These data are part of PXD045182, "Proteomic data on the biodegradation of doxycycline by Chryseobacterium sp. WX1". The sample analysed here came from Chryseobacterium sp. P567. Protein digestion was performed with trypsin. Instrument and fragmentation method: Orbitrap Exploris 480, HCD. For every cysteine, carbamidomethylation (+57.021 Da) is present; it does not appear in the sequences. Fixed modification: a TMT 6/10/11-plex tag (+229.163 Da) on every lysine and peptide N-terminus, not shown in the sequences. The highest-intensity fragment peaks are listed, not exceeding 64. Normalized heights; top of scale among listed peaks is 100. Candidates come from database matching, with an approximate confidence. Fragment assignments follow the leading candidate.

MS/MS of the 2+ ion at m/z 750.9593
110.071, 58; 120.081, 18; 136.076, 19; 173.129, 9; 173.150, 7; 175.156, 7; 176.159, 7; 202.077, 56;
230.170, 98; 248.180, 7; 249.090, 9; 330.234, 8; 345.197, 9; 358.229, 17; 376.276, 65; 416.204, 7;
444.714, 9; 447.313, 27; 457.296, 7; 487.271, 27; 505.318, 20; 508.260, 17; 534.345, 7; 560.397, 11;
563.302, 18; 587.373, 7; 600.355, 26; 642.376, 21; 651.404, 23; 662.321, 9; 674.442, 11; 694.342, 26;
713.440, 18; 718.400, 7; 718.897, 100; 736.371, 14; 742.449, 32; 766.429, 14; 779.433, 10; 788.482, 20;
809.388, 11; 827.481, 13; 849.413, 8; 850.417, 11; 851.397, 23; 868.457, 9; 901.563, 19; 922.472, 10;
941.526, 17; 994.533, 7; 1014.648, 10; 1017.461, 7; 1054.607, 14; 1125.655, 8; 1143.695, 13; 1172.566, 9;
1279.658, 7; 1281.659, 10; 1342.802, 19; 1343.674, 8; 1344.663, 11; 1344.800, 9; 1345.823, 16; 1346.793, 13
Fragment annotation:
  376.276 y1
  447.313 y2
  560.397 y3
  674.442 y4
  788.482 y5
  901.563 y6
  1014.648 y7
  1143.695 y8
  358.229 b1
  487.271 b2
  600.355 b3
  713.440 b4
  827.481 b5
  941.526 b6
  1054.607 b7
  1125.655 b8
  330.234 a1
  742.449 p-NH3^2+
  230.170 tag ion
Sequence: QELINNIAK
Probability correct: 99%
PTMs: only the fixed ones | Elemental formula: C61[13C]8H119N15[15N]2O19 | Precursor error: -2.4 ppm | Matched intensity: 39% | Precursor neutral mass: 1499.904 Da | Termini: one end was not made by the enzyme